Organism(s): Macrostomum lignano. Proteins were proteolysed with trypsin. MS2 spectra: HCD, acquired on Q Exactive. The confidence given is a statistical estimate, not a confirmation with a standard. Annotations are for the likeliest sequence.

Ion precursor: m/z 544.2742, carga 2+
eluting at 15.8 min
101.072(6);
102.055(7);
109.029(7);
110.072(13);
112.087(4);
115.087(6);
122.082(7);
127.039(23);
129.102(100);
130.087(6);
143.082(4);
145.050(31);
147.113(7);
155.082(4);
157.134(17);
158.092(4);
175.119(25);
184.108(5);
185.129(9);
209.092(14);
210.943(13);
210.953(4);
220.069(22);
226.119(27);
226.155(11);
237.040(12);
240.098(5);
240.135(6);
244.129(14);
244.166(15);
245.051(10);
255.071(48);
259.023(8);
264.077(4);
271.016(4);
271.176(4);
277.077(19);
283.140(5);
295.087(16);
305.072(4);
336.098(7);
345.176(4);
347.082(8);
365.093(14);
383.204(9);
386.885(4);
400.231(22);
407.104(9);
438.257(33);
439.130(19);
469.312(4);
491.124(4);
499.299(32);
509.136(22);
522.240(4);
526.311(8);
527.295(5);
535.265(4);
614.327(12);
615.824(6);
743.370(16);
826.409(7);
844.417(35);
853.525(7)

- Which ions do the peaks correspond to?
  101.07 -> imm. Q, 102.06 -> imm. E, 112.09 -> imm. R-17, 158.09 -> y1-17, 175.12 -> y1, 226.12 -> b2-18, 244.13 -> b2, 345.18 -> b3, 383.20 -> y3-17, 400.23 -> y3, 499.30 -> y4, 535.27 -> parent-18(2+), 614.33 -> y5, 743.37 -> y6, 826.41 -> y7-18, 844.42 -> y7

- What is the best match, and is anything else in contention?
  DKTEDVPQR
ID confidence: 99%